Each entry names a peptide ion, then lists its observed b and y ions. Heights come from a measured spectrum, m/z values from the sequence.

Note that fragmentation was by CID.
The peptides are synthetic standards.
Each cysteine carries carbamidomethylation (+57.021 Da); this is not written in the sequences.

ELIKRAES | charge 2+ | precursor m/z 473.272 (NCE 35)
235.092 ... 3.0 = y2
243.134 ... 34.0 = b2
295.666 ... 5.0 = y5^2
306.130 ... 1.0 = y3
320.711 ... 2.0 = b5^2
352.208 ... 62.0 = y6^2
356.218 ... 11.0 = b3
408.751 ... 54.0 = y7^2
420.751 ... 100.0 = b7^2
462.231 ... 40.0 = y4
590.326 ... 71.0 = y5
640.414 ... 6.0 = b5
703.410 ... 64.0 = y6
711.451 ... 6.0 = b6

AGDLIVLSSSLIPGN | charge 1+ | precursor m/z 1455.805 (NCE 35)
682.413 ... 2.0 = b7
769.445 ... 2.0 = b8
856.477 ... 4.0 = b9
943.509 ... 2.0 = b10
1056.594 ... 17.0 = b11
1169.678 ... 100.0 = b12

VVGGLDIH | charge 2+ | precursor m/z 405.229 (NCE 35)
199.144 ... 34.0 = b2
256.166 ... 2.0 = b3
269.161 ... 5.0 = y2
355.695 ... 2.0 = y7^2
384.188 ... 2.0 = y3
426.271 ... 1.0 = b5
497.272 ... 2.0 = y4
541.298 ... 4.0 = b6
554.293 ... 2.0 = y5
611.315 ... 100.0 = y6
710.383 ... 3.0 = y7

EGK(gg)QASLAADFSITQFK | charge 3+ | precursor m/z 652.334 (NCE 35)
294.181 ... 27.0 = y2
314.656 ... 2.0 = b5^2
318.689 ... 1.0 = y5^2
358.172 ... 1.0 = b6^2
414.714 ... 4.0 = b7^2
422.240 ... 40.0 = y3
429.209 ... 6.0 = b3
435.740 ... 13.0 = y7^2
450.233 ... 19.0 = b8^2
485.751 ... 15.0 = b9^2
493.253 ... 4.0 = y8^2
523.287 ... 100.0 = y4
528.772 ... 9.0 = y9^2
543.265 ... 32.0 = b10^2
557.268 ... 4.0 = b4
564.290 ... 10.0 = y10^2
616.799 ... 26.0 = b11^2
620.832 ... 9.0 = y11^2
628.305 ... 12.0 = b5
636.372 ... 46.0 = y5
660.315 ... 5.0 = b12^2
664.348 ... 2.0 = y12^2
699.867 ... 19.0 = y13^2
715.337 ... 8.0 = b6
716.857 ... 22.0 = b13^2
723.404 ... 77.0 = y6
763.896 ... 5.0 = y14^2
767.381 ... 54.0 = b14^2
828.421 ... 12.0 = b7
831.410 ... 19.0 = b15^2
870.472 ... 36.0 = y7
884.965 ... 2.0 = y15^2
899.458 ... 9.0 = b8
904.944 ... 15.0 = b16^2
913.476 ... 2.0 = y16^2
970.495 ... 5.0 = b9
985.499 ... 32.0 = y8
1056.536 ... 22.0 = y9
1085.522 ... 4.0 = b10
1127.573 ... 6.0 = y10

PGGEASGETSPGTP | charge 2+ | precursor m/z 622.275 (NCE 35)
217.118 ... 2.0 = y2
341.146 ... 2.0 = b4
371.193 ... 29.0 = y4
412.183 ... 4.0 = b5
458.225 ... 10.0 = y5
499.215 ... 4.0 = b6
556.236 ... 18.0 = b7
559.272 ... 11.0 = y6
685.279 ... 13.0 = b8
745.336 ... 3.0 = y8
786.326 ... 16.0 = b9
832.368 ... 4.0 = y9
873.358 ... 54.0 = b10
903.405 ... 2.0 = y10
1027.433 ... 3.0 = b12
1128.480 ... 100.0 = b13

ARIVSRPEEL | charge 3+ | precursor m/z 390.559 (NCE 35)
132.102 ... 4.0 = y1
341.230 ... 1.0 = b3
342.219 ... 5.0 = b6^2
455.267 ... 4.0 = b8^2
487.240 ... 1.0 = y4
519.788 ... 100.0 = b9^2

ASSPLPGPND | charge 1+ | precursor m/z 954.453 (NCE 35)
345.140 ... 6.0 = y3
402.162 ... 2.0 = y4
499.215 ... 100.0 = y5
610.320 ... 3.0 = b7
612.299 ... 1.0 = y6
709.352 ... 23.0 = y7
796.384 ... 12.0 = y8
821.415 ... 5.0 = b9

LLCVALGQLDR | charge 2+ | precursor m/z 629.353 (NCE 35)
227.175 ... 7.0 = b2
290.146 ... 14.0 = y2
387.206 ... 21.0 = b3
403.230 ... 15.0 = y3
436.253 ... 1.0 = y8^2
486.274 ... 16.0 = b4
516.269 ... 38.0 = y9^2
531.289 ... 21.0 = y4
557.312 ... 30.0 = b5
572.811 ... 10.0 = y10^2
588.310 ... 100.0 = y5
670.396 ... 56.0 = b6
701.394 ... 44.0 = y6
727.417 ... 12.0 = b7
772.431 ... 49.0 = y7
855.476 ... 10.0 = b8
871.500 ... 24.0 = y8
968.560 ... 13.0 = b9
1031.530 ... 24.0 = y9
1083.587 ... 6.0 = b10

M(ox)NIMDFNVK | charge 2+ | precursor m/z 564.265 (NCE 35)
246.181 ... 29.0 = y2
254.150 ... 3.0 = y4^2
262.086 ... 39.0 = b2
360.224 ... 17.0 = y3
375.170 ... 47.0 = b3
377.184 ... 5.0 = y6^2
490.747 ... 15.0 = y8^2
506.210 ... 24.0 = b4
507.293 ... 97.0 = y4
621.237 ... 29.0 = b5
622.320 ... 46.0 = y5
753.360 ... 75.0 = y6
768.305 ... 11.0 = b6
866.444 ... 100.0 = y7
882.348 ... 58.0 = b7
980.487 ... 11.0 = y8
981.417 ... 21.0 = b8